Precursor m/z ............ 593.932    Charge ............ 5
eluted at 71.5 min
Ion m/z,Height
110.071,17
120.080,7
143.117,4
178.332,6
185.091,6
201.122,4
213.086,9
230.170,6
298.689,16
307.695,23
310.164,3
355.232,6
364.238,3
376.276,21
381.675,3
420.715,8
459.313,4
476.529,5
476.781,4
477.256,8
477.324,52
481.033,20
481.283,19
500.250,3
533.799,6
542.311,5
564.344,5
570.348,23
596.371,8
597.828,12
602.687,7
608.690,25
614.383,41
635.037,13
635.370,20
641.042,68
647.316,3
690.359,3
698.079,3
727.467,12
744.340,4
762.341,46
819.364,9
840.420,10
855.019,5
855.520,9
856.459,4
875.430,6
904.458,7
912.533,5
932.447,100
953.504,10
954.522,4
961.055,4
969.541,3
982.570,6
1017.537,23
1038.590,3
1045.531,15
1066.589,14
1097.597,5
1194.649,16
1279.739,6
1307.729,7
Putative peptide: FDREVDIGIPDATGRLEILQIHTK[+229.1629] (confidence 0.99)
Modifications: a TMT 6/10/11-plex tag on K24
Intensity explained: 69%
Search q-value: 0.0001
Protein match: Transitional endoplasmic reticulum ATPase (VCP, P55072)
Protein positions: 363-386
Protein's organism: Homo sapiens
Neutral mass: 2964.624 Da
Order taken from the database: F1-V5, A12-L19
Peak assignments: y1 at 376.276 | y2 at 477.324 | y3 at 614.383 | y3(2+) at 307.695 | y4 at 727.467 | y4(2+) at 364.238 | y5 at 855.520 | y13(2+) at 855.019 | y13(3+) at 570.348 | y14(2+) at 912.533 | y14(3+) at 608.690 | y15(2+) at 961.055 | y15(3+) at 641.042 | b5 at 647.316 | b6 at 762.341 | b6(2+) at 381.675 | b7 at 875.430 | b8 at 932.447 | b9 at 1045.531 | y2-18 at 459.313 | y3-18 at 596.371 | y3-18(2+) at 298.689 | y4-18(2+) at 355.232 | a8 at 904.458 | a9 at 1017.537 | int PD-28 at 185.091 | int PD at 213.086 | int DREV at 500.250 | imm H at 110.071 | imm F at 120.080 | cleaved tag at 230.170

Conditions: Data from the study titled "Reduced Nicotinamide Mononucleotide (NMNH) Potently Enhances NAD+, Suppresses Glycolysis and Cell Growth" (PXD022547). Taxonomy: Homo sapiens. The sample: material: cultured cells. The proteins had been digested by trypsin. Tandem mass spectra were obtained on Orbitrap Fusion Lumos by means of HCD fragmentation.